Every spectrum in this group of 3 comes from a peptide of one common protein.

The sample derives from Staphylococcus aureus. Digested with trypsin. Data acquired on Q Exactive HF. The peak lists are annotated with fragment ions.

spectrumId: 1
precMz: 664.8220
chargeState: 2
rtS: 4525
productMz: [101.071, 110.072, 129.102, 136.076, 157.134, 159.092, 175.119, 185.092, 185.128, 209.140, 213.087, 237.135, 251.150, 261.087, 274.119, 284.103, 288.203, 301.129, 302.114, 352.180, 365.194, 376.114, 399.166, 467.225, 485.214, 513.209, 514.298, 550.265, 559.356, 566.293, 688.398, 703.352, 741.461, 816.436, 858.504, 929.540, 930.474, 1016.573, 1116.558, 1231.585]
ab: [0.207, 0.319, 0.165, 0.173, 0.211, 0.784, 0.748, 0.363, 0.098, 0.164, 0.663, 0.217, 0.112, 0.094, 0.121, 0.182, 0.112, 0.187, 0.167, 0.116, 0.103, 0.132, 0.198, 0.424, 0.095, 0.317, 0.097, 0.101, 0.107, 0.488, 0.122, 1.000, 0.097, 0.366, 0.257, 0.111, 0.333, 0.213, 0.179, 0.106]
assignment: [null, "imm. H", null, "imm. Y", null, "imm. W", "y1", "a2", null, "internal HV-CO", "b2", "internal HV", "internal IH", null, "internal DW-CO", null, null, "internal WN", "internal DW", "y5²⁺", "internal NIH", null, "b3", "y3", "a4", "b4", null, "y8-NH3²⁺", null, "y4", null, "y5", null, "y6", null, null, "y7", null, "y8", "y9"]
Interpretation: PDWNIHVYER (0.99)

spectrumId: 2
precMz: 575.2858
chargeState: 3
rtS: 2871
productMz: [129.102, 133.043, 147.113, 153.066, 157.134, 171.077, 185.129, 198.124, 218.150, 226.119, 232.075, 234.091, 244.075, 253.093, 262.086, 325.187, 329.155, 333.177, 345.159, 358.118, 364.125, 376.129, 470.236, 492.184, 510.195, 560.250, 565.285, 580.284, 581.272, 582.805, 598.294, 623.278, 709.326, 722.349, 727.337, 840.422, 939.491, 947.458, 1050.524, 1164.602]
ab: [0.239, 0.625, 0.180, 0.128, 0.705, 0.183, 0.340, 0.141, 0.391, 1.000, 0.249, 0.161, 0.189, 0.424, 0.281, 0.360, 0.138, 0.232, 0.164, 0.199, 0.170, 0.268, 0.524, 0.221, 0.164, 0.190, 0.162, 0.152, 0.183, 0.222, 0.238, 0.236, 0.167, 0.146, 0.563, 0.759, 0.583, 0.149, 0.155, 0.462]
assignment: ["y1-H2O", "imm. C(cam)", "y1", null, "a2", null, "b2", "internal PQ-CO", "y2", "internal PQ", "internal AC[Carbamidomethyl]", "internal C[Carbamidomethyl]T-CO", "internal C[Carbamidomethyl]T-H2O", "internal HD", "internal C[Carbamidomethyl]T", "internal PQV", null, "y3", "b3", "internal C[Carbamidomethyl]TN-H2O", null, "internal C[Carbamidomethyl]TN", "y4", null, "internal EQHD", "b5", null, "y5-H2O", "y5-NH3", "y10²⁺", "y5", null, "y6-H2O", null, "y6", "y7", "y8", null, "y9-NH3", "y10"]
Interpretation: LAC[Carbamidomethyl]TNPQVIEQHDAK (0.99)

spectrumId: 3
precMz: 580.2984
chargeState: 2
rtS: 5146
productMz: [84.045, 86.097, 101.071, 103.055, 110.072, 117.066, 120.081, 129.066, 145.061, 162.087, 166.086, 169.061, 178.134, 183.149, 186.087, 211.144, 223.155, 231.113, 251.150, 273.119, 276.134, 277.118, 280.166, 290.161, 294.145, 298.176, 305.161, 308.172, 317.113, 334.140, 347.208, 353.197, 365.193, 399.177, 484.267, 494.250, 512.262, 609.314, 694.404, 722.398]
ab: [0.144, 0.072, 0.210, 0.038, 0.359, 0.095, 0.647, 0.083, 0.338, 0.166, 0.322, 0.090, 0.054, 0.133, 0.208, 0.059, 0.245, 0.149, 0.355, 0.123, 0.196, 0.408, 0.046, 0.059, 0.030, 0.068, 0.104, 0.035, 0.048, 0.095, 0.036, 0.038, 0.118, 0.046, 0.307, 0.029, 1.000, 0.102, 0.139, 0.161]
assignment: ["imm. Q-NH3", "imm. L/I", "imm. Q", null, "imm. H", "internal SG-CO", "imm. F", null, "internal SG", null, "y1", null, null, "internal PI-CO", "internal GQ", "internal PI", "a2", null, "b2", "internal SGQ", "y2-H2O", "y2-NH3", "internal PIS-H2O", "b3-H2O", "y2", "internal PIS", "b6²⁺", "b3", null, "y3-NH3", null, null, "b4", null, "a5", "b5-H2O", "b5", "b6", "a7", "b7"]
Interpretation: HLGGFPISGQF (0.99)

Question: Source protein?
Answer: Probable malate:quinone oxidoreductase 2 (mqo2, P65424).

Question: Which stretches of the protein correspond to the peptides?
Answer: PDWNIHVYER (30-39), HLGGFPISGQF (262-272), LACTNPQVIEQHDAK (273-287).

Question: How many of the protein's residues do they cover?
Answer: Covered residues: 36/498 (7%).